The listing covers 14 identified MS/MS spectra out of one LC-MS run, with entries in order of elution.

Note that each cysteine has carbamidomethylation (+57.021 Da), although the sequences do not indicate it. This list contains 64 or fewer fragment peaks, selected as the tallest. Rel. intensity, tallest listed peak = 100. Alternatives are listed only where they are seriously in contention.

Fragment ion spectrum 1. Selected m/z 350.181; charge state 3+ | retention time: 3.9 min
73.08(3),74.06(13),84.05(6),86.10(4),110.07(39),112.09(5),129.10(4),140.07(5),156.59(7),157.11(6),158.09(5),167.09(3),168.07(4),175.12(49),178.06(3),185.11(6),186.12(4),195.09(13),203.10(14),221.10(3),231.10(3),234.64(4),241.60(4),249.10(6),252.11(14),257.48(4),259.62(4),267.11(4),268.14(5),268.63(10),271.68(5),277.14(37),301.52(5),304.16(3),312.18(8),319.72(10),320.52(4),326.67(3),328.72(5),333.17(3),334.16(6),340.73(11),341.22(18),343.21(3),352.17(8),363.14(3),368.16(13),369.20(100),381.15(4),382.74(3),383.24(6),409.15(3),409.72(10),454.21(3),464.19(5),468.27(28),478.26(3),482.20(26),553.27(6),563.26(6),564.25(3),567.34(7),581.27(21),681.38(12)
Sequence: TEHNVVGHR
P(correct): 99%
Labelled peaks: y_3 (369.20), y_1 (175.12), imm H (110.07), y_4 (468.27), b_4 (482.20), b_5 (581.27), a_2 (203.10), int(HN) (252.11), a_1 (74.06), int(GH) (195.09), b_3 (368.16), y_6 (681.38), y_7²⁺ (409.72), y_2 (312.18), y_3-NH3 (352.17), y_2²⁺ (156.59), y_5 (567.34), y_1-H2O (157.11), b_5-H2O (563.26), a_5 (553.27), y_3²⁺ (185.11), int(EH-H2O) (249.10), imm E-H2O (84.05), imm R-NH3 (112.09), b_4-H2O (464.19), y_1-NH3 (158.09), int(EHN) (381.15), y_4²⁺ (234.64), int(EH) (267.11), b_4²⁺ (241.60), int(EHN-H2O) (363.14), a_4 (454.21), b_2 (231.10), int(GH-CO) (167.09)

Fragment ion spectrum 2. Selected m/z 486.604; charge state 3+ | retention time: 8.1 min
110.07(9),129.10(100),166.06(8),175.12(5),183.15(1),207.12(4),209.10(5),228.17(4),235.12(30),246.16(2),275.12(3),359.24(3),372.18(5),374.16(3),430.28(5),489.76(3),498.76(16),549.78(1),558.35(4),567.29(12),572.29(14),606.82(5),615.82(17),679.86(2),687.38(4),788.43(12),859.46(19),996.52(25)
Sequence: VKPHHATEQALAR
P(correct): 99%
Labelled peaks: int(PH) (235.12), y_9 (996.52), y_8 (859.46), y_11²⁺ (615.82), y_9²⁺ (498.76), y_10²⁺ (567.29), y_7 (788.43), imm H (110.07), int(PHH) (372.18), y_1 (175.12), y_4 (430.28), y_11-H2O²⁺ (606.82), int(HA) (209.10), b_2 (228.17), int(PH-CO) (207.12), y_6 (687.38), y_9-H2O²⁺ (489.76), int(HH) (275.12), y_3 (359.24), y_2 (246.16)

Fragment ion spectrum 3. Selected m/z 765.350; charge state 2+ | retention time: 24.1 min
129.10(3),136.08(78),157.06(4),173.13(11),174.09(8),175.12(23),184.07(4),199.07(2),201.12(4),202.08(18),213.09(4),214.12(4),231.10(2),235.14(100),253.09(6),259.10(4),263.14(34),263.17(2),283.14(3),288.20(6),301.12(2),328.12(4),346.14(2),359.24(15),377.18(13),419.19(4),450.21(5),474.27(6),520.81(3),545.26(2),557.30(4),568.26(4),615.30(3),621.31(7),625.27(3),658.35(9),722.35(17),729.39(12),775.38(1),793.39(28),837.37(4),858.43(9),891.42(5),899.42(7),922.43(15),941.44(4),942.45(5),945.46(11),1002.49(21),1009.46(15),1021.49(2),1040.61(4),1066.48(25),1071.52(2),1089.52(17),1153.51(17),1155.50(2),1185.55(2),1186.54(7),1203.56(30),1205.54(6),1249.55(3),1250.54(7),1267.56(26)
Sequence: YVNSGSEATM[Oxidation]DAIR
P(correct): 99%
Labelled peaks: a_2 (235.14), imm Y (136.08), b_2 (263.14), y_12-CH4SO (1203.56), y_7 (793.39), y_12 (1267.56), y_10 (1066.48), y_1 (175.12), y_10-CH4SO (1002.49), int(NS) (202.08), y_11 (1153.51), y_6 (722.35), y_11-CH4SO (1089.52), y_3 (359.24), y_9 (1009.46), y_8 (922.43), b_3 (377.18), y_7-CH4SO (729.39), y_9-CH4SO (945.46), y_8-CH4SO (858.43), y_6-CH4SO (658.35), int(NS-CO) (174.09), y_5 (621.31), y_12-NH3 (1250.54), y_2 (288.20), y_4 (474.27), int(NSG) (259.10), int(VN) (214.12), y_11-H2O²⁺ (568.26), int(NS-H2O) (184.07), y_5-CH4SO (557.30), y_12-H2O (1249.55), y_12-H2O²⁺ (625.27), int(NSGS) (346.14), y_7-H2O (775.38)

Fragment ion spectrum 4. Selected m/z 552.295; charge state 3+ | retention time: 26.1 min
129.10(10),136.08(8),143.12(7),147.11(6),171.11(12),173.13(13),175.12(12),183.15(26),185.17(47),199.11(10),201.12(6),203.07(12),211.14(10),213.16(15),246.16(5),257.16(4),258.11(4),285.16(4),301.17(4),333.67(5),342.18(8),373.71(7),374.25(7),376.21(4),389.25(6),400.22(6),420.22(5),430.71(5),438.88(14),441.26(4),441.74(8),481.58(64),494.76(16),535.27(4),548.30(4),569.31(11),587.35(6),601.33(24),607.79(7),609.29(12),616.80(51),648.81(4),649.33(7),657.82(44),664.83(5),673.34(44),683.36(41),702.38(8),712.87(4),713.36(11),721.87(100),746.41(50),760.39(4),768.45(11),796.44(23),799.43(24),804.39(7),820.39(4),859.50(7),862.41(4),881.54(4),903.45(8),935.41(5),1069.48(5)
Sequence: LVPLEDAEREEARK
P(correct): 90%
Labelled peaks: y_12²⁺ (721.87), y_12³⁺ (481.58), y_10²⁺ (616.80), a_2 (185.17), y_11²⁺ (673.34), y_8²⁺ (494.76), b_2 (213.16), y_1-H2O (129.10), y_10-H2O²⁺ (607.79), y_3 (374.25), y_1 (147.11), y_11-NH3²⁺ (664.83), y_12-H2O²⁺ (712.87)
Likely co-fragmented peptide: SDTPTPDLTR (2+, m/z 551.77): y_1 (175.12), b_2 (203.07), y_3 (389.25), y_5 (601.33), y_6 (702.38), y_7 (799.43)

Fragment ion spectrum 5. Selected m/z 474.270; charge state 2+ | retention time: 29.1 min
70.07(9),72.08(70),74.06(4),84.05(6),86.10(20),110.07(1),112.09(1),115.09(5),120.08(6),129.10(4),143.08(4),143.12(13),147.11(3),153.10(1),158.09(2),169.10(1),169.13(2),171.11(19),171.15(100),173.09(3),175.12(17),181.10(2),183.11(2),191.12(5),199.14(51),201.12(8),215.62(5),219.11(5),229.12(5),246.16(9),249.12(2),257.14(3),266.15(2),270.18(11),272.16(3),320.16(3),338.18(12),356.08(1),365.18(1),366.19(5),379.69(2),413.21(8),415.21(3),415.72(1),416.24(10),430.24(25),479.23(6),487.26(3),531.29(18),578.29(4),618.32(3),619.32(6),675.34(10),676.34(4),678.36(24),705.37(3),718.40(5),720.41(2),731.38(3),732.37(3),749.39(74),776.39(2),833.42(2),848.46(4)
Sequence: VVAFTPASR
P(correct): 99%
Labelled peaks: a_2 (171.15), y_7 (749.39), imm V (72.08), b_2 (199.14), y_4 (430.24), y_6 (678.36), int(VA) (171.11), y_5 (531.29), y_1 (175.12), int(VA-CO) (143.12), b_3 (270.18), imm P (70.07), y_4-NH3 (413.21), imm F (120.08), y_4²⁺ (215.62), int(AF-CO) (191.12), int(AF) (219.11), y_7-H2O²⁺ (366.19), y_8 (848.46), imm T (74.06), y_5-H2O²⁺ (257.14), y_7-NH3 (732.37), int(AFT) (320.16), y_7-H2O (731.38), y_5²⁺ (266.15), y_1-NH3 (158.09), int(FT) (249.12), int(PA) (169.10), imm R-NH3 (112.09)

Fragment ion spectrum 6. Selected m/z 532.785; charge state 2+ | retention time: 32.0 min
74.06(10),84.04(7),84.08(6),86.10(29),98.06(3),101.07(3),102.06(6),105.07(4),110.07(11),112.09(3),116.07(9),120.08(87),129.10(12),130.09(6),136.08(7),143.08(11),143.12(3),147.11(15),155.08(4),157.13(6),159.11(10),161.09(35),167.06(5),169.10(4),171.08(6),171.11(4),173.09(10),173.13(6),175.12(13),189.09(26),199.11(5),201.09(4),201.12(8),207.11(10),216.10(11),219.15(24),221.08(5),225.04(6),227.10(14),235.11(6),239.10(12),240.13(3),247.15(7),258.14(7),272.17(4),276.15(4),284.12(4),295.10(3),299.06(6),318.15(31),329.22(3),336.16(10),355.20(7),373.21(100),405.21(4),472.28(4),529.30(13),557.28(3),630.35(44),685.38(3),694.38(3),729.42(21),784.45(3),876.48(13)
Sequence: TSFVTGVPEK
P(correct): 99%
Labelled peaks: y_3 (373.21), imm F (120.08), y_6 (630.35), a_2 (161.09), b_3-H2O (318.15), b_2 (189.09), int(FV-CO) (219.15), y_7 (729.42), y_1 (147.11), int(PE) (227.10), y_8 (876.48), y_5 (529.30), y_1-H2O (129.10), a_1 (74.06), int(SF-CO) (207.11), b_3 (336.16), int(VT) (201.12), int(FV) (247.15), y_2-H2O (258.14), imm E-H2O (84.04), y_3-H2O (355.20), int(VT-CO) (173.13), b_2-H2O (171.08), y_1-NH3 (130.09), int(SF) (235.11), imm K-NH3 (84.08), imm E (102.06), int(PE-CO) (199.11), y_2 (276.15), y_4 (472.28), int(FVTG) (405.21)

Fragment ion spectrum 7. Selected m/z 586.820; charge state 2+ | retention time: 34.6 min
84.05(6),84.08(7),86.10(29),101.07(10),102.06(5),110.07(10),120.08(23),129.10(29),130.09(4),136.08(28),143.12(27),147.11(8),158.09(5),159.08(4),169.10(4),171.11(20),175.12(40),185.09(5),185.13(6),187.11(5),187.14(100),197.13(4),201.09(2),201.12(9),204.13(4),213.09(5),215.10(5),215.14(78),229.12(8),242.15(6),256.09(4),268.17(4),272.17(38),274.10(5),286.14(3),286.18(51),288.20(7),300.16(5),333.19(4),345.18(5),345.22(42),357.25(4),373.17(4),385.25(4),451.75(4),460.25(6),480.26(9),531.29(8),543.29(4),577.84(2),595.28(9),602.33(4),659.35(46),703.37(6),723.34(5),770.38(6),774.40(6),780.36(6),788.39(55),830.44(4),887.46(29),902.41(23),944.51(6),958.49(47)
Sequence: TLAVEGAADGIR
P(correct): 99%
Labelled peaks: a_2 (187.14), b_2 (215.14), y_8 (788.39), b_3 (286.18), y_10 (958.49), y_7 (659.35), y_3 (345.22), y_1 (175.12), imm L/I (86.10), y_9 (887.46), int(AV-CO) (143.12), int(AV) (171.11), int(VE-CO) (201.12), int(VE) (229.12), y_5 (531.29), y_2 (288.20), y_8-H2O (770.38), y_4 (460.25), int(LA) (185.13), imm E-H2O (84.05), int(AVE) (300.16), y_1-NH3 (158.09), imm E (102.06), b_2-H2O (197.13), y_6 (602.33), b_4 (385.25), b_3-H2O (268.17), a_4 (357.25)

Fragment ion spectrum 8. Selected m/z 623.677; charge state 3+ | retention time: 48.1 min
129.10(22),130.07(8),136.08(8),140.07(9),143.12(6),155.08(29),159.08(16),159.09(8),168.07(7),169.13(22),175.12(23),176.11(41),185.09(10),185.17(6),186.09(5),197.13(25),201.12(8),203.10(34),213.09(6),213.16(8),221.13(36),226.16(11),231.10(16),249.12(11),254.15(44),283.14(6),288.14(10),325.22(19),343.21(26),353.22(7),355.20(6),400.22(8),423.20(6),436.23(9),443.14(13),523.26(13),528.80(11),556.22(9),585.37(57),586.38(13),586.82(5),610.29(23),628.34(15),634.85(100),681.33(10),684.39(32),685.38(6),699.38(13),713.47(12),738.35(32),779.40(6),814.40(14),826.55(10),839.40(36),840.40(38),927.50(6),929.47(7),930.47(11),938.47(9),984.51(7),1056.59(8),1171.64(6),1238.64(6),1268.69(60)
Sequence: FTGPVVPDDDLKPVLTR
P(correct): 99%
Labelled peaks: y_11²⁺ (634.85), y_11 (1268.69), y_5 (585.37), int(GPV) (254.15), a_2 (221.13), y_12²⁺ (684.39), y_1 (175.12), int(KPV) (325.22), int(PDDD) (443.14), y_6 (713.47), y_9²⁺ (528.80), b_2 (249.12), y_7 (826.55), b_3-H2O (288.14), int(PDDDL) (556.22), y_9 (1056.59), int(GPVV) (353.22), y_10 (1171.64), int(TGPV) (355.20)

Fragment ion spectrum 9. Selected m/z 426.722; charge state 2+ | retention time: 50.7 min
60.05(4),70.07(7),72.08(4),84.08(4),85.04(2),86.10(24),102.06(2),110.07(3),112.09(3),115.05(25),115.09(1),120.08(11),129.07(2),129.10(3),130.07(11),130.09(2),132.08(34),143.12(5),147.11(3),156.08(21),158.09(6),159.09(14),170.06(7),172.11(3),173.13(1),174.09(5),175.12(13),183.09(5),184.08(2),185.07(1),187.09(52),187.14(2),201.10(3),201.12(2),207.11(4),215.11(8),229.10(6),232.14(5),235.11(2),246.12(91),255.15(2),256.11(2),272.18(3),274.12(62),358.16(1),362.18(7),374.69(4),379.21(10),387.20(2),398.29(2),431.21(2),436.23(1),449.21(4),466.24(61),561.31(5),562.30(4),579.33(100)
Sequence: SWLSFGR
P(correct): 99%
Labelled peaks: y_5 (579.33), a_2 (246.12), b_2 (274.12), y_4 (466.24), imm L/I (86.10), imm W (159.09), y_1 (175.12), imm F (120.08), y_3 (379.21), y_2-NH3 (215.11), y_3-NH3 (362.18), y_1-NH3 (158.09), y_5-H2O (561.31), y_2 (232.14), a_1 (60.05), y_5-NH3 (562.30), y_6-NH3²⁺ (374.69), y_4-NH3 (449.21), int(SF-CO) (207.11), imm R-NH3 (112.09), int(SF) (235.11), int(LS) (201.12), b_3 (387.20), b_2-H2O (256.11), int(LS-CO) (173.13)

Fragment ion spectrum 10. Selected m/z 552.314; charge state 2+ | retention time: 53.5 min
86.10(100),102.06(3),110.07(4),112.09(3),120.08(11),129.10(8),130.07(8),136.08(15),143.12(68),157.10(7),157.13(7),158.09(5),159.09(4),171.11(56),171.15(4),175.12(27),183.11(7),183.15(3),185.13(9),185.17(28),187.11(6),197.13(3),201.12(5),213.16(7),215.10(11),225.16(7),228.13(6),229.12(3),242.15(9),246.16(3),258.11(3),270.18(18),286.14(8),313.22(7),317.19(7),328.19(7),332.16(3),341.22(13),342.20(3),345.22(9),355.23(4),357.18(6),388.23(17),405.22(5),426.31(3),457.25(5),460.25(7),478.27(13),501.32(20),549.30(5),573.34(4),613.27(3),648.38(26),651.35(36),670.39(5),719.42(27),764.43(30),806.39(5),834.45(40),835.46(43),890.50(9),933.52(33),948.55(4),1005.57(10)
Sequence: AVVDAFLAAAR
P(correct): 99%
Labelled peaks: imm L/I (86.10), a_2 (143.12), b_2 (171.11), y_8 (834.45), y_9 (933.52), y_7 (719.42), y_1 (175.12), y_6 (648.38), y_5 (501.32), b_3 (270.18), y_4 (388.23), imm F (120.08), int(VD) (215.10), int(LA) (185.13), int(VDA) (286.14), y_3 (317.19), int(LA-CO) (157.13), int(VD-CO) (187.11), y_1-NH3 (158.09), imm R-NH3 (112.09), y_2 (246.16)

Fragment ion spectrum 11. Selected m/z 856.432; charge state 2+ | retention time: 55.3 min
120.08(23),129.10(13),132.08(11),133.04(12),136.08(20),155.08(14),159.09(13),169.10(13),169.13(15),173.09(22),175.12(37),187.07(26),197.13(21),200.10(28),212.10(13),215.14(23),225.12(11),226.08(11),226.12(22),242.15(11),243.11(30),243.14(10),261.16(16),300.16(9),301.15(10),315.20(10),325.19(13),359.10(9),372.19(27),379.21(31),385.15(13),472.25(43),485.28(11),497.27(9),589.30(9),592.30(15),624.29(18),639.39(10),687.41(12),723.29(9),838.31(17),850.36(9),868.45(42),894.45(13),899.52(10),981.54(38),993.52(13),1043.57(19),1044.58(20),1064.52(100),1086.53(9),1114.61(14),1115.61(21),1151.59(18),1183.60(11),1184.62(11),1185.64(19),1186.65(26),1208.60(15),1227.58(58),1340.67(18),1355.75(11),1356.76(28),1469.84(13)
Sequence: ATAQIYPSMLAADFGR
P(correct): 90%
Labelled peaks: y_10 (1064.52), y_11 (1227.58), y_1 (175.12), y_3 (379.21), b_4 (372.19), imm F (120.08), b_2 (173.09), b_3-H2O (226.12), imm Y (136.08), y_12 (1340.67), b_2-H2O (155.08), b_5 (485.28), int(TAQ) (301.15)

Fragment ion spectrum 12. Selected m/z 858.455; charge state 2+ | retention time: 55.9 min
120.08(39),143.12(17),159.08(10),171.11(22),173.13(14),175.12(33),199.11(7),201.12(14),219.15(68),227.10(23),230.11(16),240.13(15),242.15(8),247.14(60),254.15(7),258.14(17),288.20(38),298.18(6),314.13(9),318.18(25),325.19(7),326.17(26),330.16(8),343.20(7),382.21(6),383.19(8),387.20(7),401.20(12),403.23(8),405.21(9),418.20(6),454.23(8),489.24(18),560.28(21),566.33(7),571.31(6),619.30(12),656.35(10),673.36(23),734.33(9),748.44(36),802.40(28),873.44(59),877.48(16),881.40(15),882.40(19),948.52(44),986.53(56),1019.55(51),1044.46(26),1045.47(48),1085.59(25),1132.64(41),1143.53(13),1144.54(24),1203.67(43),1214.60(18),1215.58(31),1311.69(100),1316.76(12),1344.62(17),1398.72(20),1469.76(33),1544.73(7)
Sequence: FVASPEVLAELAAQDR
P(correct): 99%
Labelled peaks: y_12 (1311.69), a_2 (219.15), b_2 (247.14), y_8 (873.44), y_9 (986.53), imm F (120.08), y_1 (175.12), y_14 (1469.76), y_7 (802.40), int(PEV) (326.17), b_3 (318.18), y_10 (1085.59), y_6 (673.36), int(PE) (227.10), y_5 (560.28), y_13 (1398.72), y_4 (489.24), int(AS) (159.08), y_12²⁺ (656.35), b_4 (405.21), int(SPE) (314.13), b_4-H2O (387.20), int(PE-CO) (199.11), y_3 (418.20)
Likely co-fragmented peptide: AVSLEAVYFDTDDLR (2+, m/z 857.42): b_2 (171.11), b_3 (258.14), y_2 (288.20), b_6 (571.31), y_5 (619.30), y_6 (734.33), y_7 (881.40), y_8 (1044.46), y_9 (1143.53)

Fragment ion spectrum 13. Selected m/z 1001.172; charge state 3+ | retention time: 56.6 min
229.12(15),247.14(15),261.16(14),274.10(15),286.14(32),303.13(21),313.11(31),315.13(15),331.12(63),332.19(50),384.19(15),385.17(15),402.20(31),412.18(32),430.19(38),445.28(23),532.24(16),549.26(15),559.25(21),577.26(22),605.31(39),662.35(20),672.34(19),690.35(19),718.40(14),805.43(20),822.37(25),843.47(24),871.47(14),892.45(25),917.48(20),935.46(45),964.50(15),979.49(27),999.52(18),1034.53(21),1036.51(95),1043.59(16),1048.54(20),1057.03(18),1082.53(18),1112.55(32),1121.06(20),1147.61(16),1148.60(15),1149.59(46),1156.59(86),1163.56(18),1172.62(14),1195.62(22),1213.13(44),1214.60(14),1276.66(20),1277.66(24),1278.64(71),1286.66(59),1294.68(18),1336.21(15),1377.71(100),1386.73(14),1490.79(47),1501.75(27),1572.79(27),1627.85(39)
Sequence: GSGEVFLAQDAADLHIVELGSSSLCINAK
P(correct): 99%
Labelled peaks: y_13 (1377.71), y_10 (1036.51), y_22²⁺ (1156.59), y_12 (1278.64), b_4 (331.12), y_24²⁺ (1286.66), y_3 (332.19), y_14 (1490.79), y_11 (1149.59), y_23²⁺ (1213.13), y_5 (605.31), y_15 (1627.85), b_5 (430.19), int(GEV) (286.14), b_5-H2O (412.18), y_21-NH3²⁺ (1112.55), a_5 (402.20), b_4-H2O (313.11), y_9 (979.49), y_8 (892.45), y_24-H2O²⁺ (1277.66), y_4 (445.28), b_6 (577.26), b_6-H2O (559.25), a_4 (303.13), y_7 (805.43), y_21²⁺ (1121.06), a_7 (662.35), b_7 (690.35), b_7-H2O (672.34), y_20²⁺ (1057.03), y_19²⁺ (999.52), int(VF) (247.14), y_25²⁺ (1336.21), int(EV) (229.12), int(AQD) (315.13), int(FL) (261.16), y_6 (718.40)

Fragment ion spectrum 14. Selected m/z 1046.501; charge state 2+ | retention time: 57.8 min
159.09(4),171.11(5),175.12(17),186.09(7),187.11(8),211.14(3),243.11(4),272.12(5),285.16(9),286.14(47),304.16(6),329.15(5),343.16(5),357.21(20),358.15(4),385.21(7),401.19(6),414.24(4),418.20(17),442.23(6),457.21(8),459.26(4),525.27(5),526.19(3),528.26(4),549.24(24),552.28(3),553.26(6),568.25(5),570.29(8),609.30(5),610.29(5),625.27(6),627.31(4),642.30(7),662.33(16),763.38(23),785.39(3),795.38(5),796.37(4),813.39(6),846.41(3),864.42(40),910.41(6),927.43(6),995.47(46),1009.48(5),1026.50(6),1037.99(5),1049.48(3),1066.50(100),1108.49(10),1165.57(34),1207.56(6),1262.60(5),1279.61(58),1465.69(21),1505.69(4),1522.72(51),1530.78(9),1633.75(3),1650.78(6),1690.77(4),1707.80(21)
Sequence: LGDVGQGWNVAMTTLMNER
P(correct): 99%
Labelled peaks: y_9 (1066.50), y_11 (1279.61), y_13 (1522.72), b_3 (286.14), y_8 (995.47), y_7 (864.42), y_10 (1165.57), y_4 (549.24), y_6 (763.38), y_12 (1465.69), y_15 (1707.80), a_4 (357.21), y_1 (175.12), y_3 (418.20), y_5 (662.33), int(VGQ) (285.16), b_6 (570.29), int(GQ) (186.09), b_4 (385.21), b_10 (1026.50), b_6-NH3 (553.26), y_14 (1650.78), y_2 (304.16), b_5 (442.23), b_9 (927.43), b_8 (813.39), b_9-NH3 (910.41), precursor-NH3²⁺ (1037.99), int(GDV) (272.12), int(GDVG) (329.15), b_8-H2O (795.38), b_10-NH3 (1009.48), b_7-NH3 (610.29), b_7-H2O (609.30), b_2 (171.11), b_7 (627.31), imm W (159.09), int(GWN) (358.15), int(GQG) (243.11), y_13-NH3 (1505.69), y_15-NH3 (1690.77), y_14-NH3 (1633.75), b_6-H2O (552.28), y_9-NH3 (1049.48), a_8 (785.39), y_7-H2O (846.41)

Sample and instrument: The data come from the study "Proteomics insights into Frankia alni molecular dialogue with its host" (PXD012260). Organism: Frankia alni ACN14a. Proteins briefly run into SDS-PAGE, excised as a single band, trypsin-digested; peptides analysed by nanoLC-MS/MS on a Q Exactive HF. Sample details: strain: ACN14a. The peptides come from proteins digested with trypsin.